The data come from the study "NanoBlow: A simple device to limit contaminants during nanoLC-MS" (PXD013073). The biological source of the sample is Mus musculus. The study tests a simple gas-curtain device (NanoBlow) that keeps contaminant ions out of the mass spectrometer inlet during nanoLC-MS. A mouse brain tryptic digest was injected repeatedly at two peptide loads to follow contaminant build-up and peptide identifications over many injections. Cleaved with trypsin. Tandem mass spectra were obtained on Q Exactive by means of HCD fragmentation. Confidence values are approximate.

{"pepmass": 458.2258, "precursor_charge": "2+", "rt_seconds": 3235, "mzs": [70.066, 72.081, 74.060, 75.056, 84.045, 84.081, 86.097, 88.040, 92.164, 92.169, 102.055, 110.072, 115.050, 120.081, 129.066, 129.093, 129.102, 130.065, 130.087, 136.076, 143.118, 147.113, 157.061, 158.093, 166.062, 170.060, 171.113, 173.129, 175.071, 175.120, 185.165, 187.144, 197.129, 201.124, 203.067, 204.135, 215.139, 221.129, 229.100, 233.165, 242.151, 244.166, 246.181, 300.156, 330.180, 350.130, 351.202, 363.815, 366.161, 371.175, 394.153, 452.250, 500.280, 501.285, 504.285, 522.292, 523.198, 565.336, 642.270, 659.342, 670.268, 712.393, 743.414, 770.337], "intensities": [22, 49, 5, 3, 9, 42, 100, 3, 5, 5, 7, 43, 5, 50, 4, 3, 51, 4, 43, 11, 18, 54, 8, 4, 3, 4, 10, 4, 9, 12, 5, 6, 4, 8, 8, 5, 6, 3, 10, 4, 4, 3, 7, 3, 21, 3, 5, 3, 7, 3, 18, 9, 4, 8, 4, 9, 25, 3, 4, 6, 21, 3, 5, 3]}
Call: C[+39.9949]LHEFVK (0.65) / other (0.35)
Peak assignments: 147.113 y1 +K, 246.181 y2 +V, 522.292 y4 +EF, 330.180 y5++ +H, 394.153 b3 +C[+39.9949]LH, 523.198 b4 +E, 670.268 b5 +F, 129.102 y1-H2O, 130.087 y1-NH3, 504.285 y4-H2O, 229.100 a2, 366.161 a3, 642.270 a5, 72.081 imm. V, 84.045 imm. E-H2O, 84.081 imm. K-NH3, 86.097 imm. L/I, 102.055 imm. E, 110.072 imm. H, 120.081 imm. F